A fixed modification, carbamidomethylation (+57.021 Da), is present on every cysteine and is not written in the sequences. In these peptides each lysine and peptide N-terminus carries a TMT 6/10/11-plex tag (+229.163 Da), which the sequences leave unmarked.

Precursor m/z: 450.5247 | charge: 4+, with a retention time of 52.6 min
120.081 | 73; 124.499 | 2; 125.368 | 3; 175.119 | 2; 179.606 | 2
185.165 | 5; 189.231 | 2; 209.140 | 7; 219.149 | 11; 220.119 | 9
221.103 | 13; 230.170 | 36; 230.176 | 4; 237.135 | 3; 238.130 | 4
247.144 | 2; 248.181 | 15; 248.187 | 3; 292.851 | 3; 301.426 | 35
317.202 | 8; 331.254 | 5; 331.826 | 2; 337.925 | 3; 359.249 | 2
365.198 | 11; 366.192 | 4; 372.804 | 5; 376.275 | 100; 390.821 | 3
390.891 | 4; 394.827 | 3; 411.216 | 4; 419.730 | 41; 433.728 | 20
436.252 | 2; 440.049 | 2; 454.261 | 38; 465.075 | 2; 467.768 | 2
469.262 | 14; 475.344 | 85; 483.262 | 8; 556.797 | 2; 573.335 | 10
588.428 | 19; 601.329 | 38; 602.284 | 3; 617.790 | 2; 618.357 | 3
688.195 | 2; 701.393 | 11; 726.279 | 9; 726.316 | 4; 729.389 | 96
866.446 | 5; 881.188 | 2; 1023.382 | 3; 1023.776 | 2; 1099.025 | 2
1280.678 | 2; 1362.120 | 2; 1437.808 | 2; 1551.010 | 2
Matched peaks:
120.081,F immonium
209.140,int(HV-CO)
219.149,int(VF-CO)
230.170,whole tag
237.135,int(HV)
247.144,int(VF)
317.202,b1
359.249,y1-NH3
365.198,b4(2+)
376.275,y1
433.728,b5(2+)
436.252,b2-H2O
454.261,b2
475.344,y2
483.262,b6(2+)
556.797,b7(2+)
573.335,a3
588.428,y3
601.329,b3
701.393,a4
729.389,b4
866.446,b5
Proposed peptide: SHFQHVFVIVK - 99%
Formula: C81[13C]8H137N19[15N]2O18 | Theoretical neutral mass: 1798.0660 Da | Precursor error: +2.1 ppm | Explained intensity: 71% | Bond coverage: 10 of 10 | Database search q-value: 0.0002 | Species: Mus musculus | Neutral mass: 1798.070 Da | Stretches of unproven order: none

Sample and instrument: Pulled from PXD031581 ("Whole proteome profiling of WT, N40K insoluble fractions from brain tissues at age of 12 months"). Species of origin: Mus musculus. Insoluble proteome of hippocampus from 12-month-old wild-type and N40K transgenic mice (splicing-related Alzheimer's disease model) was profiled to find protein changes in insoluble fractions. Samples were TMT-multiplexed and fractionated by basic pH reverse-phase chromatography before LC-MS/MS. Experimental condition: run type: fraction series; material: hippocampus; time: 12 months of age; extract: RIPA-insoluble fraction (8 M urea, 2% SDS); tmt mix: wild type and N40K transgenic; fraction: 35. Protein cleavage by trypsin. Instrument: Q Exactive HF, HCD.